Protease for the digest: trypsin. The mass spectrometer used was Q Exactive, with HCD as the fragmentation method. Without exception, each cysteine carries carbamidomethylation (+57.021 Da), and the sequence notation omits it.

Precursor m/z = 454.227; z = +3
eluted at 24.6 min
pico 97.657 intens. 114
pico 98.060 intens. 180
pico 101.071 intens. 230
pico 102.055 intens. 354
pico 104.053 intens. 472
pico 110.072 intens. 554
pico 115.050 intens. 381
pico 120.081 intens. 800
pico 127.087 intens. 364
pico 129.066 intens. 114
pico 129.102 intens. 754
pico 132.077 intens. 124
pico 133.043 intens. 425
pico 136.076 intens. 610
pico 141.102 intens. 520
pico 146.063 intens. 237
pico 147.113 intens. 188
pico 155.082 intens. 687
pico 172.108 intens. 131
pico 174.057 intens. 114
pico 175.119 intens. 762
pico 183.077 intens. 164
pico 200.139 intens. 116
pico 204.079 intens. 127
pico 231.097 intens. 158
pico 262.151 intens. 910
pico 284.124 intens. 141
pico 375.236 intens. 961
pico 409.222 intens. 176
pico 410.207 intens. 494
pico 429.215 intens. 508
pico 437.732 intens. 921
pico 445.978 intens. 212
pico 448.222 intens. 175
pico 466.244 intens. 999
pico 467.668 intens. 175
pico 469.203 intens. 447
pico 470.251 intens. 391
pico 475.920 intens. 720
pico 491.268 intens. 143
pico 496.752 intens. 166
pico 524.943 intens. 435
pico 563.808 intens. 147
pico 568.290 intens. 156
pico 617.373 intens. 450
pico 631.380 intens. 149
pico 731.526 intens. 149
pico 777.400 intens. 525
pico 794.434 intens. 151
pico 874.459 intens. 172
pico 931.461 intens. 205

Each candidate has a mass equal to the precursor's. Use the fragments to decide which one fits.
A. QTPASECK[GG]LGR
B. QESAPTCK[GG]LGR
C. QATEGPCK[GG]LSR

Option: C; peptide: QATEGPCK[GG]LSR.

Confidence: 99%
Matched peaks:
y1	175.119
y2	262.151
y3	375.236
y4	617.373
y5	777.400
y6	874.459
y6^2	437.732
y7^2	466.244
y6-NH3^2	429.215
b2-NH3	183.077
b3-NH3	284.124
b5-H2O	469.203
a1	101.071
a2	172.108
precursor-H2O^3	448.222
internal-GP-CO	127.087
internal-GP	155.082
internal-TE	231.097
immonium E	102.055
immonium C(cam)	133.043